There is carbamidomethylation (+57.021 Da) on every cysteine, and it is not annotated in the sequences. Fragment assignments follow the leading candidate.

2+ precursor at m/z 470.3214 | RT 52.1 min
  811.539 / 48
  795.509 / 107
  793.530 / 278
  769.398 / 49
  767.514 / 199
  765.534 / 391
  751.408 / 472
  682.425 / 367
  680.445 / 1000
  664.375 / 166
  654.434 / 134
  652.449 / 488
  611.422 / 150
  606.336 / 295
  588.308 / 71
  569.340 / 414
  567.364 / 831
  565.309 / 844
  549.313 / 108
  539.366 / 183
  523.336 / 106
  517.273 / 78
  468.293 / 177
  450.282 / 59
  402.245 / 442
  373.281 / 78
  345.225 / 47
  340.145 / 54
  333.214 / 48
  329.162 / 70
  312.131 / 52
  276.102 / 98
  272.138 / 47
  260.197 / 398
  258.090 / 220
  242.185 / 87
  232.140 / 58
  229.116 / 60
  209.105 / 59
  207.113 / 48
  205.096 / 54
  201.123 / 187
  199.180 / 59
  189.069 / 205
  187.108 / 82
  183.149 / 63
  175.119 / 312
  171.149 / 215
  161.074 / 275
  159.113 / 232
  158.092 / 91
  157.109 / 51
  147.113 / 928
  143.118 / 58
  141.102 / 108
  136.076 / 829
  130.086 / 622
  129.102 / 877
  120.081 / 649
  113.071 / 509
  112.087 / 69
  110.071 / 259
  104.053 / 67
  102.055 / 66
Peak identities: 112.09: imm. R-17; 129.10: y1-18; 130.09: y1-17; 147.11: y1; 242.19: y2-18; 260.20: y2; 373.28: y3; 450.28: b4-18; 468.29: b4; 539.37: a5; 567.36: b5; 652.45: a6; 680.45: b6; 765.53: a7; 793.53: b7
Best candidate: RLPTVLLK, 75%; alternatively RTPIVIIK, 20%
The fragments do not clearly separate these candidates.

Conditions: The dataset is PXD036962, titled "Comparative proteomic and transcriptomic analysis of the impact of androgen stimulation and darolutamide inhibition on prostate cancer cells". Species sampled: Homo sapiens. Recorded for this sample: strain: VCaP; material: prostate cancer cell line. Digest: trypsin. Tandem mass spectra were obtained on Q Exactive Plus by means of HCD fragmentation.